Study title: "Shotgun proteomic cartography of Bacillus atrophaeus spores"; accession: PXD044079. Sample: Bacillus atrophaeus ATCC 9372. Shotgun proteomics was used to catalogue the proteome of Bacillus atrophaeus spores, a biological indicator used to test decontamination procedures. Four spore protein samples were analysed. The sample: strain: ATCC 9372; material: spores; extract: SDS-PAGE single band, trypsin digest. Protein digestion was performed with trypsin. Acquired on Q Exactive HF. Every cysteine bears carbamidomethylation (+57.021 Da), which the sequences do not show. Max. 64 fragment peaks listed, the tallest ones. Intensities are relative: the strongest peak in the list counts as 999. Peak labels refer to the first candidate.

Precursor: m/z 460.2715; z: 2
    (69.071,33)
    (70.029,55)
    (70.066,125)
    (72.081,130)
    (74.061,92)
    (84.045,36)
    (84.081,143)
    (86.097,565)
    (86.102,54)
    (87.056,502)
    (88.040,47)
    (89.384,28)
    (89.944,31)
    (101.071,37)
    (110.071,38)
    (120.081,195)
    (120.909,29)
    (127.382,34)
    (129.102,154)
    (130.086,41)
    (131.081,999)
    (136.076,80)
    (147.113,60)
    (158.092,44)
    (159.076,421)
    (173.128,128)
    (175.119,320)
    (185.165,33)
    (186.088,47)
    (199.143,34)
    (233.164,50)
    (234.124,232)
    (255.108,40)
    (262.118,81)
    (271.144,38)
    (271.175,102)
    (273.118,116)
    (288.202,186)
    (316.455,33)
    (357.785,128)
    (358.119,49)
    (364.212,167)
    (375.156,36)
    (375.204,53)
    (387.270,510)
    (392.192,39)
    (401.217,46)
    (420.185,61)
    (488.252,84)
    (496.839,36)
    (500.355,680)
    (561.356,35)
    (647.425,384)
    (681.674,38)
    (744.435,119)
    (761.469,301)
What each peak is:
m/z 175.119: y1
m/z 288.202: y2
m/z 387.270: y3
m/z 500.355: y4
m/z 647.425: y5
m/z 761.469: y6
m/z 159.076: b2
m/z 273.118: b3
m/z 420.185: b4
m/z 158.092: y1-NH3
m/z 271.175: y2-NH3
m/z 744.435: y6-NH3
m/z 255.108: b3-H2O
m/z 131.081: a2
m/z 392.192: a4
m/z 186.088: int AN
m/z 234.124: int NF-CO
m/z 262.118: int NF
m/z 375.204: int NFL
m/z 72.081: Imm-V
m/z 86.097: Imm-L/I
m/z 87.056: Imm-N
m/z 120.081: Imm-F
Peptide matches: {"SANFLVLR": "99%"}
Modifications: none; Calculated monoisotopic mass: 918.5287 Da; Precursor mass error: -0.3 ppm; Intensity explained: 75%; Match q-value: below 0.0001; Source protein: N-acetylmuramoyl-L-alanine amidase (BATR1942_06515, A0ABM5LWM4); Location: 124-131; Protein's organism: Bacillus atrophaeus; Precursor neutral mass: 918.528 Da; Residues whose order the peaks leave open: S1-A2